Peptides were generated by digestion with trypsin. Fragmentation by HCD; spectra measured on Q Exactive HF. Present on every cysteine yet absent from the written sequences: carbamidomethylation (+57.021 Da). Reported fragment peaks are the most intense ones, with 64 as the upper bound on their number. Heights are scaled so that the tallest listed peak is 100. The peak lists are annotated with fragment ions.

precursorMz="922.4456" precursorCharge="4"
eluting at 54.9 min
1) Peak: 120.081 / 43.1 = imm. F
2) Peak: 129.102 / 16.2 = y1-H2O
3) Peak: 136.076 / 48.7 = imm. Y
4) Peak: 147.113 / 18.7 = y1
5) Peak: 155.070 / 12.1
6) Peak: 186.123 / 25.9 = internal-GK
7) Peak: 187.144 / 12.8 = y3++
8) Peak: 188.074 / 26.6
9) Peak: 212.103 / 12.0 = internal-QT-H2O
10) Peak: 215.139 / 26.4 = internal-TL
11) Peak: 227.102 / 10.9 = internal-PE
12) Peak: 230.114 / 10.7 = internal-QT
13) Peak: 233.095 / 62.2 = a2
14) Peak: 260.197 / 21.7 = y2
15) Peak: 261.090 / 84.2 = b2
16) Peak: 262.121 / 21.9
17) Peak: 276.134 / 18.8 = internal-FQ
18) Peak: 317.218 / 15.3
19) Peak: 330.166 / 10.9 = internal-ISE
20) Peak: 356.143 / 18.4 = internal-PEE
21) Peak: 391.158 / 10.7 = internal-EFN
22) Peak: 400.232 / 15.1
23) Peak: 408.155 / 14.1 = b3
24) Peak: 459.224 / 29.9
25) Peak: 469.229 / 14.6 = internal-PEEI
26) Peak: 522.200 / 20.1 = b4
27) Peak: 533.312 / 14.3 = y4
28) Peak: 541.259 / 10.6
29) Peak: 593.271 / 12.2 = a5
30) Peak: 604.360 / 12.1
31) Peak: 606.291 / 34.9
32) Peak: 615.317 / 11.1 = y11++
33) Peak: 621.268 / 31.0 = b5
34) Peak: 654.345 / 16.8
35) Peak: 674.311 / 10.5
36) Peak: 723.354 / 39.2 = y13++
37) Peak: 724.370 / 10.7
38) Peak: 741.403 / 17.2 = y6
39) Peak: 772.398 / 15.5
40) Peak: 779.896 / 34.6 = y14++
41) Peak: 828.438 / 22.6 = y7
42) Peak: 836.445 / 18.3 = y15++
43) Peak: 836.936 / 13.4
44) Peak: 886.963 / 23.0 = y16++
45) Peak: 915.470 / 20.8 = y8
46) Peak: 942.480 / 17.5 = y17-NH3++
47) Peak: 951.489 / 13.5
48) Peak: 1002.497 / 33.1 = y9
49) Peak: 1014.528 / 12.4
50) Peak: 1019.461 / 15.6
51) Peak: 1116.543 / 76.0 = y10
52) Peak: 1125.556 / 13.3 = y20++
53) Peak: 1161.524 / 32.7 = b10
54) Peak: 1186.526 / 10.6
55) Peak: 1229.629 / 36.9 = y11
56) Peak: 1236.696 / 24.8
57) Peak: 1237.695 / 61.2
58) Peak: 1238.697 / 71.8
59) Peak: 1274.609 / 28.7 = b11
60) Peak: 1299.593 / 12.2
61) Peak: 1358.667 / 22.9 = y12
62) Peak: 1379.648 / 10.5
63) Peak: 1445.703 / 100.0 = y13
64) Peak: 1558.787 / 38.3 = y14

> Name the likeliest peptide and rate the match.
MEFNVGKPEEIYSDFQTLISEINSSSHACILK
Match probability: 99%

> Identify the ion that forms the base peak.
m/z 1445.703 represents y13, namely the last 13 residues (SEINSSSHACILK), charge 1+.